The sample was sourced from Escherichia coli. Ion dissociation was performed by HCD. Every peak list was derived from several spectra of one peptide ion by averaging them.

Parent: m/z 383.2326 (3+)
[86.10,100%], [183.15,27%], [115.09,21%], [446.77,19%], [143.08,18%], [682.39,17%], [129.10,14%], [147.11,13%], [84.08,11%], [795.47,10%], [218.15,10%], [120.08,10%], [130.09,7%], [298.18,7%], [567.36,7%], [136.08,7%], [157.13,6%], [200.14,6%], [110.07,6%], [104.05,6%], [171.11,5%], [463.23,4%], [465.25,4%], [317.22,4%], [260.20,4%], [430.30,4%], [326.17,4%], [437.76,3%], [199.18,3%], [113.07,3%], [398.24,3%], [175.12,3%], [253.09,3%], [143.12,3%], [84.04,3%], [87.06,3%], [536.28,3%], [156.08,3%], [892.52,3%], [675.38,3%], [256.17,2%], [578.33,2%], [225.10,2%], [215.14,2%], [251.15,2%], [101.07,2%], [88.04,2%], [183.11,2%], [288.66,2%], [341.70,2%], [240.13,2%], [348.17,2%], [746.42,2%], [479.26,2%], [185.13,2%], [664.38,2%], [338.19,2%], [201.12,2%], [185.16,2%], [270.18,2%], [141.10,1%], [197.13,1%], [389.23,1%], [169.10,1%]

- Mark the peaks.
  86.10: imm. L/I
115.09: a2+
446.77: y8++
143.08: b2+
682.39: y6+
129.10: y1-H2O+
147.11: y1+
84.08: imm. K-NH3
795.47: y7+
218.15: y2+
130.09: y1-NH3+
298.18: y8+++
567.36: y5+
157.13: AL-CO internal
200.14: y2-H2O+
110.07: imm. H
171.11: VA internal
463.23: PLN[+0.9840]H internal
465.25: N[+0.9840]HLV internal
317.22: y3+
430.30: y4+
326.17: PLN[+0.9840] internal
398.24: y7++
253.09: N[+0.9840]H internal
143.12: VA-CO internal
892.52: y8+
675.38: PLN[+0.9840]HLV internal
256.17: b3+
225.10: N[+0.9840]H-CO internal
251.15: HL internal
341.70: y6++
479.26: LN[+0.9840]HL internal
185.13: AL internal
201.12: y2-NH3+

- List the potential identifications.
    AALPLN[+0.9840]HLVAK (confidence 0.99)